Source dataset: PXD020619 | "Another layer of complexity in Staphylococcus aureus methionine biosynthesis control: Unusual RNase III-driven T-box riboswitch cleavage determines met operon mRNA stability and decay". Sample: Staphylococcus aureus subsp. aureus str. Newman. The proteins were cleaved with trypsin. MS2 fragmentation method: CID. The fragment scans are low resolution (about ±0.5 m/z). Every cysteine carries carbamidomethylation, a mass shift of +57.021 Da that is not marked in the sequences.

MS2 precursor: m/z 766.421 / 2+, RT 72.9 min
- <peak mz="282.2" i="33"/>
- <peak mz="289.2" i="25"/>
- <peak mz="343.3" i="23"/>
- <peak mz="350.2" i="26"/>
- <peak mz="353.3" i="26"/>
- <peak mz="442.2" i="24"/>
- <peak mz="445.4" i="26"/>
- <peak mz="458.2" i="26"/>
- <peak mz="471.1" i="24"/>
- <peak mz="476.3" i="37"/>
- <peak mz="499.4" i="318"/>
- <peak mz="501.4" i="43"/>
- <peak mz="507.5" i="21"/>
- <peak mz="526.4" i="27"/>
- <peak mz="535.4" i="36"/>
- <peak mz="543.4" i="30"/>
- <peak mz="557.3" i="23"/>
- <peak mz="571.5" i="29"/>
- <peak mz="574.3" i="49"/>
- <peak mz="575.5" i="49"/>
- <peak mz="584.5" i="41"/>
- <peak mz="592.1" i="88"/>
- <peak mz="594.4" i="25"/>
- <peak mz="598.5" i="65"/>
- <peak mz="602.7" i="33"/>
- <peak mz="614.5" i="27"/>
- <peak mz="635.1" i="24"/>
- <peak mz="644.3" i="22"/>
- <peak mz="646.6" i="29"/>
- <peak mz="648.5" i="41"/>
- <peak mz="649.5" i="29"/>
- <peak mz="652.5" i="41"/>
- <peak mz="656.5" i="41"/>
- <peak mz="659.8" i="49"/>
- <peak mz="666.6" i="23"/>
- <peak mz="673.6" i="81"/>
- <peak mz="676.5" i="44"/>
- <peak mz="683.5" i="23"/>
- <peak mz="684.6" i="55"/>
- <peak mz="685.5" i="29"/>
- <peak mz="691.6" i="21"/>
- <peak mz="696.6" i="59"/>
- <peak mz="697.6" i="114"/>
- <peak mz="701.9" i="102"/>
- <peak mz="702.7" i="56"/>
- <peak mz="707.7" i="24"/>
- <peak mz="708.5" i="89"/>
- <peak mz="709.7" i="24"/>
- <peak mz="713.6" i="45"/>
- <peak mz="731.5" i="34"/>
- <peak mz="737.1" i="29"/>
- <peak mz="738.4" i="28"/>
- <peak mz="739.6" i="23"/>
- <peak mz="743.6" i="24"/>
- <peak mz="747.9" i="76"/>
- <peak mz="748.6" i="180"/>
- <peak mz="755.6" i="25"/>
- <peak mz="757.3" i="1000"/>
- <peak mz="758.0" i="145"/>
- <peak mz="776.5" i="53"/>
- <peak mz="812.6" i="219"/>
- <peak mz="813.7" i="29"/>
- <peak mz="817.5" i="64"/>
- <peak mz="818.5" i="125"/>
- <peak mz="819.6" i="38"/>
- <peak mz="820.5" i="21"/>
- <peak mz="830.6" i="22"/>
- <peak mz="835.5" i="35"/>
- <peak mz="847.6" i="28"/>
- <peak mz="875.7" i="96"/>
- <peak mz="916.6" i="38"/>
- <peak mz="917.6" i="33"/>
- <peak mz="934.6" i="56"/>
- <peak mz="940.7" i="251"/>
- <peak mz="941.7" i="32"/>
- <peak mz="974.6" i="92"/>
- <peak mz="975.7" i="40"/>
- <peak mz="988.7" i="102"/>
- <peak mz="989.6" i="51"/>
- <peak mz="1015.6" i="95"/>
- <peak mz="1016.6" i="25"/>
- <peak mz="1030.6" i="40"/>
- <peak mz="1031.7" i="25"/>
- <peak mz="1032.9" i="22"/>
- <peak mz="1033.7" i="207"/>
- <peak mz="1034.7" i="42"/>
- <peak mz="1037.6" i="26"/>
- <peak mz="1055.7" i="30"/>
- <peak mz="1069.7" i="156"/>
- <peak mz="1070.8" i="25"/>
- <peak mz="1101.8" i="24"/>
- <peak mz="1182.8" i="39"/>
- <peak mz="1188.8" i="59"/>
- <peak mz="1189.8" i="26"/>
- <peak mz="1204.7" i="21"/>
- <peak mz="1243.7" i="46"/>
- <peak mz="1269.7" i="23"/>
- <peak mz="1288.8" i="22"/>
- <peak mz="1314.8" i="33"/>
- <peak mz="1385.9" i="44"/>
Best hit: EGYLEKDVVPIAAK (secure)
Modifications: none | Chemical formula: C70H114N16O22 | Theoretical neutral mass: 1530.8294 Da | Bond coverage: 11 of 13 | Protein match: DUF2188 domain-containing protein (NWMN_2406, A0A0H3KIU5) | Protein positions: 57-70 | Organism: Staphylococcus aureus | Precursor neutral mass: 1530.827 Da | Residues whose order the peaks leave open: P10-I11, A13-K14
Fragment annotation: 289.2 -> y3 +AAK, 499.4 -> y5 +PI, 598.5 -> y6 +V, 697.6 -> y7 +V, 812.6 -> y8 +D, 940.7 -> y9 +K, 1069.7 -> y10 +E, 1182.8 -> y11 +L, 592.1 -> y11^2, 673.6 -> y12^2 +Y, 701.9 -> y13^2 +G, 350.2 -> b3 +EGY, 835.5 -> b7, 934.6 -> b8 +V, 1033.7 -> b9 +V, 1243.7 -> b11 +PI, 1314.8 -> b12 +A, 445.4 -> b4-H2O, 574.3 -> b5-H2O, 817.5 -> b7-H2O, 818.5 -> b7-NH3, 916.6 -> b8-H2O, 1015.6 -> b9-H2O, 757.3 -> precursor-H2O^2, 813.7 -> y8 iso1, 819.6 -> b7-NH3 iso1, 941.7 -> y9 iso1, 1034.7 -> b9 iso1, 1070.8 -> y10 iso1